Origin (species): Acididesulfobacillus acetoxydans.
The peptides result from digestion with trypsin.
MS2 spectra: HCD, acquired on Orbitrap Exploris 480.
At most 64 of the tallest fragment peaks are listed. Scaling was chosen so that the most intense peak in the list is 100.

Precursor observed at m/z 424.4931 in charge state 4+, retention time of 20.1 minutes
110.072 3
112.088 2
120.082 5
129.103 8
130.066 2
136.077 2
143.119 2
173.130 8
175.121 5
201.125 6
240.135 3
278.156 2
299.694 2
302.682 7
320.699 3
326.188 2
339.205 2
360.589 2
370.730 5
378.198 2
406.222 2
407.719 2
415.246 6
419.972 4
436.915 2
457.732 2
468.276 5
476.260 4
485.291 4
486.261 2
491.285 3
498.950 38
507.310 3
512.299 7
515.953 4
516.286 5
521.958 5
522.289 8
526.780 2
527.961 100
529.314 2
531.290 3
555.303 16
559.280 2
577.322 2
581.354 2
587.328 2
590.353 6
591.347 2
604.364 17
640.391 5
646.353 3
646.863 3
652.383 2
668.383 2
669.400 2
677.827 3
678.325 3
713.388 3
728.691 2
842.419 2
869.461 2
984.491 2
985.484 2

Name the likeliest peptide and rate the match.
ISSVREPWAAIGPRR
Confidence: 0.99
Not ruled out: nothing close

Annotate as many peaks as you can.
imm R-NH3 at 112.088 | a2 at 173.130 | y1 at 175.121 | b2 at 201.125 | y5^2 at 299.694 | int AIGP at 339.205 | y7^2 at 370.730 | y11^3 at 436.915 | y4-NH3 at 468.276 | y4 at 485.291 | y13^3 at 498.950 | y9^2 at 512.299 | y14^3 at 527.961 | y5-NH3 at 581.354 | y11-NH3^2 at 646.353 | y6-NH3 at 652.383

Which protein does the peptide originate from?
Prephenate dehydratase (pheA, A0A8S0Y2P9), residues 143 to 157.

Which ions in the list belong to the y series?
y1, y4, y5, y7, y9, y11, y13 and y14.

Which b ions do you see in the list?
b2.

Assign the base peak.
Ion y14^3 is the peak at m/z 527.961: the last 14 residues (SSVREPWAAIGPRR), charge 3+.